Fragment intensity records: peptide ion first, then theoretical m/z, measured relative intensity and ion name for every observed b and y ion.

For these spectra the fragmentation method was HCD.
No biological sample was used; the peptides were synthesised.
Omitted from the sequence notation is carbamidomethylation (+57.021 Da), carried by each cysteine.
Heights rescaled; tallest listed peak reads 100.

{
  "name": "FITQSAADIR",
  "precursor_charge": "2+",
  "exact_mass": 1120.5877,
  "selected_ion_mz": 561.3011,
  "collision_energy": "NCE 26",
  "peak_mz": [175.119, 261.160, 288.203, 362.207, 380.701, 403.230, 431.225, 474.267, 545.304, 632.336, 760.395, 834.399, 861.442],
  "ab": [12, 34, 41, 7, 7, 3, 24, 9, 14, 52, 23, 19, 100],
  "ion": ["y1", "b2", "y2", "b3", "y7²⁺", "y3", "y8²⁺", "y4", "y5", "y6", "y7", "b8", "y8"]
}

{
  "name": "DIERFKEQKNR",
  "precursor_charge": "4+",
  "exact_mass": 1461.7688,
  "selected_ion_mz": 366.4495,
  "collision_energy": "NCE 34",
  "peak_mz": [175.119, 209.132, 229.118, 273.161, 289.162, 337.683, 369.212, 392.212, 401.730, 412.227, 417.257, 449.921, 459.738, 475.264, 514.262, 545.315, 553.315, 617.836, 674.358],
  "ab": [28, 2, 1, 4, 29, 5, 14, 2, 3, 100, 23, 23, 2, 5, 2, 12, 2, 6, 5],
  "ion": ["y1", "y3²⁺", "b2", "y4²⁺", "y2", "y5²⁺", "y8³⁺", "b9³⁺", "y6²⁺", "y9³⁺", "y3", "y10³⁺", "b7²⁺", "y7²⁺", "b4", "y4", "y8²⁺", "y9²⁺", "y5"]
}

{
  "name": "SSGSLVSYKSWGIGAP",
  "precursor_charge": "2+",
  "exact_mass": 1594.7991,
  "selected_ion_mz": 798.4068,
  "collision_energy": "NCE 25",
  "peak_mz": [116.071, 187.108, 244.129, 319.125, 432.209, 531.277, 618.309, 687.346, 705.357, 740.875, 781.373, 815.441, 978.504, 1065.536, 1164.605, 1182.579, 1239.600, 1352.684, 1409.706, 1480.743],
  "ab": [100, 22, 17, 15, 27, 40, 11, 10, 30, 51, 10, 10, 22, 61, 34, 11, 15, 27, 9, 25],
  "ion": ["y1", "y2", "y3", "b4", "b5", "b6", "b7", "y7", "b14²⁺", "b15²⁺", "b8", "y8", "y9", "y10", "y11", "b11", "b12", "b13", "b14", "b15"]
}

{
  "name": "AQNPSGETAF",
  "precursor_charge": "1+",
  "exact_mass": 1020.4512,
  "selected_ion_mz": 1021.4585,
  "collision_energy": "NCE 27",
  "peak_mz": [200.103, 314.146, 411.199, 498.231, 524.235, 555.252, 611.267, 684.295, 708.320, 785.342, 822.363, 856.380],
  "ab": [8, 14, 2, 5, 1, 6, 2, 25, 100, 15, 21, 17],
  "ion": ["b2", "b3", "b4", "b5", "y5", "b6", "y6", "b7", "y7", "b8", "y8", "b9"]
}

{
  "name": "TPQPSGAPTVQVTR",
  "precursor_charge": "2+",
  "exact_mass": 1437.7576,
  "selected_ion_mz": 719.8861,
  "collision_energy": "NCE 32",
  "peak_mz": [175.119, 199.108, 276.167, 327.166, 375.235, 400.735, 503.294, 556.807, 602.362, 639.310, 669.362, 703.410, 800.462, 871.500, 928.521, 1015.553, 1112.606, 1240.664],
  "ab": [2, 6, 2, 6, 2, 6, 3, 11, 2, 1, 2, 2, 39, 4, 10, 14, 100, 10],
  "ion": ["y1", "b2", "y2", "b3", "y3", "y7²⁺", "y4", "y11²⁺", "y5", "b7", "y13²⁺", "y6", "y7", "y8", "y9", "y10", "y11", "y12"]
}

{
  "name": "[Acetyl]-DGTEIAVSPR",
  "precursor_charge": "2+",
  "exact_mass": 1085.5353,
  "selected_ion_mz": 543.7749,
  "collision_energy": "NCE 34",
  "peak_mz": [175.119, 215.066, 272.172, 316.114, 359.204, 445.157, 458.272, 529.309, 558.241, 629.278, 642.393, 771.436, 872.484, 929.505],
  "ab": [22, 4, 17, 15, 55, 28, 38, 100, 16, 6, 63, 28, 1, 2],
  "ion": ["y1", "b2", "y2", "b3", "y3", "b4", "y4", "y5", "b5", "b6", "y6", "y7", "y8", "y9"]
}

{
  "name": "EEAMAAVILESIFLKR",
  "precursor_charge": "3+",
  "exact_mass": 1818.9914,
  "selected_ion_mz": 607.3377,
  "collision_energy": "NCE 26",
  "peak_mz": [175.119, 259.092, 303.214, 330.130, 446.766, 503.308, 559.850, 563.366, 609.384, 644.903, 676.450, 680.422, 745.942, 763.482, 781.460, 845.982, 892.525, 1005.609, 1118.693],
  "ab": [3, 7, 1, 5, 3, 9, 18, 4, 22, 54, 2, 100, 27, 8, 32, 3, 12, 13, 7],
  "ion": ["y1", "b2", "y2", "b3", "y7²⁺", "y8²⁺", "y9²⁺", "y4", "y10²⁺", "y11²⁺", "y5", "y12²⁺", "y13²⁺", "y6", "y14²⁺", "y15²⁺", "y7", "y8", "y9"]
}